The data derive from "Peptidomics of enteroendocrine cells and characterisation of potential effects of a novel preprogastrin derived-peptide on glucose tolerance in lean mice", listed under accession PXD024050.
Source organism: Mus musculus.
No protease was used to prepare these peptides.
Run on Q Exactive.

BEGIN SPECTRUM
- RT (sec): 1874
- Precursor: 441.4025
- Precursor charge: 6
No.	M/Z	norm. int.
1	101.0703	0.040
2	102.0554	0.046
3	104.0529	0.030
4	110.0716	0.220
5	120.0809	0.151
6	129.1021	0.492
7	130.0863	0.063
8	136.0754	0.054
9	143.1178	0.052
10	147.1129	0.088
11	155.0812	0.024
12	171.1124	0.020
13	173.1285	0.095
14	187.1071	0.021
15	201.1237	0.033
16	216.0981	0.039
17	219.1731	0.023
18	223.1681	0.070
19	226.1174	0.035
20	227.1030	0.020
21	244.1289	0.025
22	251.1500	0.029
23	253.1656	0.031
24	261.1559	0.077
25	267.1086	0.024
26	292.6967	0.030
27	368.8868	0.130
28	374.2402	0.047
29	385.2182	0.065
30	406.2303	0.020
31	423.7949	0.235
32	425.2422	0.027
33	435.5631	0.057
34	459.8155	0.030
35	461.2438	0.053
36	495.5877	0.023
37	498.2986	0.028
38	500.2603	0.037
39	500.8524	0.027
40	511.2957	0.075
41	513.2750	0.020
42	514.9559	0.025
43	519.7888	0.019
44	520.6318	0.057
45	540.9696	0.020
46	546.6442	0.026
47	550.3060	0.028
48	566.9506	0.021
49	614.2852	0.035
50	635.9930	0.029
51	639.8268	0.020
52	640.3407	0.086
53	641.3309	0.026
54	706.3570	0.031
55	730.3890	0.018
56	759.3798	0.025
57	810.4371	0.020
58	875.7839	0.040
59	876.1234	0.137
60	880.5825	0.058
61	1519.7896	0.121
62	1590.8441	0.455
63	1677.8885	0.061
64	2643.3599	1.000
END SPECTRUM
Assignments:
101.0703,Q immonium
102.0554,E immonium
104.0529,M immonium
110.0716,H immonium
120.0809,F immonium
129.1021,y1-H2O
130.0863,y1-NH3
147.1129,y1
244.1289,y2-NH3
253.1656,b2-NH3
261.1559,y2
374.2402,y3
385.2182,b3
461.2438,y8-NH3^2+
500.2603,b8^2+
511.2957,y4
513.2750,y9^2+
614.2852,b5
640.3407,y5
810.4371,y7
1519.7896,b13
2643.3599,precursor
Rank 1: LRDNDKTRFMGKGVSQAVEHINK (99%)
Modifications: none | Formula: C112H187N37O35S | Theoretical neutral mass: 2642.3711 Da | Matched intensity: 56%